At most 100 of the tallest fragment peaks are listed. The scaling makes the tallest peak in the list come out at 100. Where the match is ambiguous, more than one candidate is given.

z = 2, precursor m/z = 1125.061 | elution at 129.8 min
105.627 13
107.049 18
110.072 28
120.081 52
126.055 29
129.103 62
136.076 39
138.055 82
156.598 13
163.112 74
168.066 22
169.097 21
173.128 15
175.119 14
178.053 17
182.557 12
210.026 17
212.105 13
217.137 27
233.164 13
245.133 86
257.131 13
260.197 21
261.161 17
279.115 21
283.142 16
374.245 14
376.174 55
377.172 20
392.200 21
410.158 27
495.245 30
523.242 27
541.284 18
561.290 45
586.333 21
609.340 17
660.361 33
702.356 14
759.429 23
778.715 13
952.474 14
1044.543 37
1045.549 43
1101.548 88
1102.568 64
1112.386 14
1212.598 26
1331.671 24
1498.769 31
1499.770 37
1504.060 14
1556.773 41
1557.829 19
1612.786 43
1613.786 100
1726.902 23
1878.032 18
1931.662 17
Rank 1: IMMFIGGPATQ[+0.9840]GPGMVVGDELK 50%; else IMMFIGGPATQGPGMVVGDELK with an M+1 precursor 40%
The 1 Da shift has two readings: isotope or deamidation.
Taxon: Homo sapiens
Neutral mass: 2248.107 Da
Assigned peaks, taking the likeliest candidate: 260.197: y2 +LK, 561.290: y5 +GDE, 660.361: y6 +V, 759.429: y7 +V, 1044.543: y10 +PGM, 1101.548: y11 +G, 1331.671: y13 +TQ[+0.9840], 1499.770: y15 +PA, 1556.773: y16 +G, 1613.786: y17 +G, 1726.902: y18 +I, 245.133: b2 +IM, 376.174: b3 +M, 523.242: b4 +F, 129.103: y1-H2O, 1212.598: y12-H2O, 217.137: a2, 495.245: a4, 169.097: internal PA, 212.105: internal GGP, 233.164: internal FI-CO, 261.161: internal FI, 279.115: internal MF, 283.142: internal GGPA, 392.200: internal MFI, 410.158: internal MMF, 541.284: internal PGMVVG, 120.081: F immonium, 1045.549: y10 13C

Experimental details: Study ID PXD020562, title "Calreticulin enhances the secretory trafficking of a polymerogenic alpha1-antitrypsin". The analysed material came from Homo sapiens. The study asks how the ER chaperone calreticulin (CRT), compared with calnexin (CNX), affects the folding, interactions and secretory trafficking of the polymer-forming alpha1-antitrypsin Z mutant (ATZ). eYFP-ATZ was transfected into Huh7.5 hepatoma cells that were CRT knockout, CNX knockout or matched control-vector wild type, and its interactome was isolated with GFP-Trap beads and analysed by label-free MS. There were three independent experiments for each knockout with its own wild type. Recorded for this sample: strain: Huh7.5; material: hepatoma cells; treatment: transfected with eYFP-ATZ; extract: GFP-Trap pull-down of eYFP-ATZ. Proteins were proteolysed with trypsin. Peptides were fragmented with HCD.